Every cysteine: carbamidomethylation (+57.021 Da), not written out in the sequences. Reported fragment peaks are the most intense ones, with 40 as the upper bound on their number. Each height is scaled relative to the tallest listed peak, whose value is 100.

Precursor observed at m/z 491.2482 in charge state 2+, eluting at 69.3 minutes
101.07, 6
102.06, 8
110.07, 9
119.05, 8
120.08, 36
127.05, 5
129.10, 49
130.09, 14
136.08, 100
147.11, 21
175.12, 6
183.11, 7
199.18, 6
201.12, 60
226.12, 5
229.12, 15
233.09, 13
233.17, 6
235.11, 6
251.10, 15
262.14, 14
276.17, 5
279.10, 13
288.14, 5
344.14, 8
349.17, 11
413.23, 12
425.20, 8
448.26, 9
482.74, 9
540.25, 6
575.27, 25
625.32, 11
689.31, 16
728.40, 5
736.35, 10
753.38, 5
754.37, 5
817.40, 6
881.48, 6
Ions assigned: 147.11 [y1] | 262.14 [y2] | 425.20 [y3] | 625.32 [y5] | 753.38 [y6] | 229.12 [b2] | 129.10 [y1-H2O] | 130.09 [y1-NH3] | 736.35 [y6-NH3] | 201.12 [a2] | 482.74 [parent-NH3 2+] | 251.10 [YD-CO internal] | 279.10 [YD internal] | 101.07 [Imm-Q] | 136.08 [Imm-Y]
Sequence: DLQSLYDK
Conf.: 98%
Other possibilities: n/a
Precursor mass error: +0.4 ppm | Backbone bonds with an ion: 5 of 7 | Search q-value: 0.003 | Residues the ladder does not order: D1-L2, S4-L5

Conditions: The proteins had been digested by trypsin. For these spectra the fragmentation method was HCD.